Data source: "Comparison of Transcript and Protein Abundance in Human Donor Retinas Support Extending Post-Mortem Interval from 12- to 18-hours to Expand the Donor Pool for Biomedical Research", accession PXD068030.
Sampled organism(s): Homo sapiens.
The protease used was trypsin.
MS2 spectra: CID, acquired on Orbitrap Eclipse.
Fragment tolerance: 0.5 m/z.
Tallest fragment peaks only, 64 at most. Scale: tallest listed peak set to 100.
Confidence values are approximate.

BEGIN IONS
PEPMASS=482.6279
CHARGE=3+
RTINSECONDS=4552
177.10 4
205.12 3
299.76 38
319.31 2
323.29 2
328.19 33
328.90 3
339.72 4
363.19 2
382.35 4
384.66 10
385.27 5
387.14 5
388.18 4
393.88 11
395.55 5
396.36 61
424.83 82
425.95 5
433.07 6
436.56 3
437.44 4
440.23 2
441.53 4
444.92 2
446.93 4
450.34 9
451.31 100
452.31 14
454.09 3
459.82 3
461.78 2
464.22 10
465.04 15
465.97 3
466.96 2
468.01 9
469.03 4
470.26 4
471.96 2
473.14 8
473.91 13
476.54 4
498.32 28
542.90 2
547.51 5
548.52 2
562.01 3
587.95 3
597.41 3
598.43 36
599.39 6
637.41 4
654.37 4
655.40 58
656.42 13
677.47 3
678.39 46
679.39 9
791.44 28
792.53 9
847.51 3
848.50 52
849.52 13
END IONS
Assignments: 451.31 (y1+); 598.43 (y2+); 299.76 (y2++); 655.40 (y3+); 328.19 (y3++); 384.66 (y4++); 450.34 (y5++); 678.39 (b3+); 791.44 (b4+); 396.36 (b4++); 848.50 (b5+); 424.83 (b5++); 498.32 (b6++); 637.41 (y3-H2O+); 452.31 (y1+ isotope); 599.39 (y2+ isotope); 656.42 (y3+ isotope); 679.39 (b3+ isotope); 792.53 (b4+ isotope); 849.52 (b5+ isotope)
Call: (tmtpro)-LEMIGFK(tmtpro)
How sure: 99%
Modifications: a TMTpro tag on the N-terminus and a TMTpro tag on K7; Precursor error: +0.7 ppm; Order not shown by the fragments: L1-E2